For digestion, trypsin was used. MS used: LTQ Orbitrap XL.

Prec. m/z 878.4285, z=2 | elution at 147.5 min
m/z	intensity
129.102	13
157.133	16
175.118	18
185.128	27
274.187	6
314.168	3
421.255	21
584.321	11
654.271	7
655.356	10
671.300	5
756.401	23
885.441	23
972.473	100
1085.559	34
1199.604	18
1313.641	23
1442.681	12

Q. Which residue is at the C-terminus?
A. R, that is, arginine.

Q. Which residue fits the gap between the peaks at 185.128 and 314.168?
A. Gap 129.040: glutamate (E), residue mass 129.043.

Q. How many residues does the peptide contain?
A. Residues: 15.

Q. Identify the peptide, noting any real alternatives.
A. IAEENNLSETAYFVR (confidence 99%)

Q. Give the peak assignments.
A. 157.13 a(2) | 175.12 y(1) | 185.13 b(2) | 274.19 y(2) | 314.17 b(3) | 421.26 y(3) | 584.32 y(4) | 654.27 b(6)-NH3 | 655.36 y(5) | 671.30 b(6) | 756.40 y(6) | 885.44 y(7) | 972.47 y(8) | 1085.56 y(9) | 1199.60 y(10) | 1313.64 y(11) | 1442.68 y(12)

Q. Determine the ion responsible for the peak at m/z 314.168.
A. It is b(3) at m/z 314.168: the first 3 residues (IAE), charge 1+.

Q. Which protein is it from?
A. Enzyme (PP_4315, Q88EY5), residues 38 to 52.